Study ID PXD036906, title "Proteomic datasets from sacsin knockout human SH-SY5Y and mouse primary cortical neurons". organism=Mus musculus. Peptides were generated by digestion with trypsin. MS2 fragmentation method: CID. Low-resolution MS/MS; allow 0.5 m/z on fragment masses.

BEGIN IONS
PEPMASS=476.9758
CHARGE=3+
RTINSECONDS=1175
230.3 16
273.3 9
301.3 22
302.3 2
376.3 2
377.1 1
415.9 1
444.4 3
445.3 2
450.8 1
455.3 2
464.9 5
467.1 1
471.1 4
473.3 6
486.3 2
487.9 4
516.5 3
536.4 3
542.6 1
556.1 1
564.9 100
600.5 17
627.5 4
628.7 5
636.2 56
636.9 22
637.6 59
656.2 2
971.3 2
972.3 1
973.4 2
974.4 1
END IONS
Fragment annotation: 273.3 is a1; 301.3 is b1; 444.4 is y4^2+; 471.1 is prec-H2O^3+; 473.3 is y2; 487.9 is y5^2+; 516.5 is y6^2+; 564.9 is y7^2+
Peptide matches:
  [+229.1629]-APGSGK[+229.1629]PK[+229.1629]: 99%
Mods: a TMT 6/10/11-plex tag on the N-terminus, a TMT 6/10/11-plex tag on K6 and a TMT 6/10/11-plex tag on K8
Formula: C56[13C]12H116N13[15N]3O16
Monoisotopic mass: 1427.9069 Da
Explained intensity: 42%
Backbone bonds with an ion: 5 of 7
Neutral mass: 1427.906 Da
Peptide ends: one end was not made by the enzyme